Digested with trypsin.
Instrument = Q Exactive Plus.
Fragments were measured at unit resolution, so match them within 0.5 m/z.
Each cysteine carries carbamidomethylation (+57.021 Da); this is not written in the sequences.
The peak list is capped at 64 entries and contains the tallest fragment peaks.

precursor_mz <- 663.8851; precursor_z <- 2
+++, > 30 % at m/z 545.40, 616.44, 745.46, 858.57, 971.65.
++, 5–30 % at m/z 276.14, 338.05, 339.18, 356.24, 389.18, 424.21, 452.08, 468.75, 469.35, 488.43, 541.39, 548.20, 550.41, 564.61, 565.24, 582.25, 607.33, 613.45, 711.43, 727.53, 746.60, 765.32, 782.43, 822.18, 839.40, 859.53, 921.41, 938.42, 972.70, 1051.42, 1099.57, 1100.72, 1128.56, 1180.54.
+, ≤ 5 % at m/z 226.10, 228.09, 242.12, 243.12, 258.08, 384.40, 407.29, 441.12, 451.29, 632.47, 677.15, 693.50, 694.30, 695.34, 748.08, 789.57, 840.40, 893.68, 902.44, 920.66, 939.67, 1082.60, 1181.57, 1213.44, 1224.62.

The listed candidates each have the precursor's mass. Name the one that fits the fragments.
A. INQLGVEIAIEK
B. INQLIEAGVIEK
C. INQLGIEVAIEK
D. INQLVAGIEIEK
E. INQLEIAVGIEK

The peptide is INQLIEAGVIEK (B). The b and y ions that match come to 14 for A, 22 for B, 14 for C, 14 for D and 18 for E.

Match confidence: 99%
Fragment matches:
ion	m/z
b2	228.09
y2-H2O	258.08
y2	276.14
b3	356.24
y3	389.18
b4-H2O	451.29
b4	469.35
y4	488.43
y10-H2O++	541.39
y5	545.40
y10++	550.41
b5-NH3	565.24
b5	582.25
y11++	607.33
y6	616.44
b6-H2O	693.50
b6	711.43
y7	745.46
y7 13C	746.60
b7	782.43
b8	839.40
b8 13C	840.40
y8	858.57
y8 13C	859.53
b9-H2O	920.66
b9	938.42
y9	971.65
y9 13C	972.70
y10-NH3	1082.60
y10	1099.57
y10 13C	1100.72
b11	1180.54
b11 13C	1181.57